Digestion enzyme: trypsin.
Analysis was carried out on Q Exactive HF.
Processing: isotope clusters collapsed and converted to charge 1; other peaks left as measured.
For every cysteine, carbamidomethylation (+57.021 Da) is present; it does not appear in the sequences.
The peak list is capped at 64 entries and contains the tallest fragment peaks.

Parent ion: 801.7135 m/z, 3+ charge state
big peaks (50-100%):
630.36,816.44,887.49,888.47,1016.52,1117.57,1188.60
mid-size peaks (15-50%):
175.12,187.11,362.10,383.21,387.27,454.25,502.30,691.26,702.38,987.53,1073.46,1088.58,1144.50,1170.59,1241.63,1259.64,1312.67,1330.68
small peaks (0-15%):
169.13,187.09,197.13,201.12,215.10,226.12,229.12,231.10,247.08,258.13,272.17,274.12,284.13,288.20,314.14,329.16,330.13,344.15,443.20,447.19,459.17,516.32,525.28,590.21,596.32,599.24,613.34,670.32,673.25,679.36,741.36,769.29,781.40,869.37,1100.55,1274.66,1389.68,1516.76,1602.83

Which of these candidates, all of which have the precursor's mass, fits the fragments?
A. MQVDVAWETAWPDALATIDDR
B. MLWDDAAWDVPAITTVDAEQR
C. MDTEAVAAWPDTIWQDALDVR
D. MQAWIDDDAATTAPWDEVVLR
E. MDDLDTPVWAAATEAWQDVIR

E; MDDLDTPVWAAATEAWQDVIR. Counting the matched b and y ions gives 1 for A, 1 for B, 3 for C, 4 for D and 18 for E.

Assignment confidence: 0.99
Matched peaks: 816.44: y6, 1117.57: y9, 630.36: y5, 1016.52: y8, 1188.60: y10, 1259.64: y11, 175.12: y1, 362.10: b3, 1144.50: b10, 502.30: y4, 1241.63: y11-H2O, 1073.46: b9, 387.27: y3, 1330.68: y12, 691.26: b6, 187.11: internal DV-CO, 454.25: internal PVWA, 1312.67: y12-H2O, 1170.59: y10-H2O, 383.21: internal PVW, 247.08: b2, 288.20: y2, 258.13: internal WA, 525.28: internal PVWAA, 1516.76: y13, 590.21: b5, 215.10: internal DV, 673.25: b6-H2O, 169.13: internal PV-CO, 329.16: internal WAA, 869.37: b8-H2O, 197.13: internal PV, 613.34: y5-NH3, 1100.55: y9-NH3, 344.15: internal DDL, 231.10: internal TE, 596.32: internal PVWAAA, 201.12: internal DL-CO, 229.12: internal DL, 459.17: internal DDLD